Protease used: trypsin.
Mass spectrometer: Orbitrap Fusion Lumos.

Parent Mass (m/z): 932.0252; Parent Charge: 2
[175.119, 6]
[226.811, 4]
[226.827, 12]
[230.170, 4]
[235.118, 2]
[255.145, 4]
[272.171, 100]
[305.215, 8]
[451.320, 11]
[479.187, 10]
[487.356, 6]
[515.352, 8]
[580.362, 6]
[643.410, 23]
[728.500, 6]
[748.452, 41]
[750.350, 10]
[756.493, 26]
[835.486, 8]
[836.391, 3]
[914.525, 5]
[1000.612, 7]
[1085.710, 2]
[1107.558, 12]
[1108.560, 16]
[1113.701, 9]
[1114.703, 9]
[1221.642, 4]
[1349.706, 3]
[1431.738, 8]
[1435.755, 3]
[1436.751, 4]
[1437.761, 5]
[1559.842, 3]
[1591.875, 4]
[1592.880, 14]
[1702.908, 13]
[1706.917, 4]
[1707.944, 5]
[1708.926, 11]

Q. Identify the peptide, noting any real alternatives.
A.
1. [TMTpro]-PIQLPFIPHEDPR (confident)

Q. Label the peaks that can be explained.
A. 175.119 (y1); 235.118 (internal PH); 255.145 (y2-NH3); 272.171 (y2); 305.215 (cleaved tag); 479.187 (internal PHED); 487.356 (a2); 515.352 (b2); 643.410 (b3); 728.500 (a4); 750.350 (y6); 756.493 (b4); 1000.612 (b6); 1085.710 (a7); 1107.558 (y9); 1108.560 (y9 M+1); 1113.701 (b7); 1114.703 (b7 M+1); 1591.875 (b11)

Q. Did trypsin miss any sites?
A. No, none.

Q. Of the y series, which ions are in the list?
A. y1, y2, y6 and y9.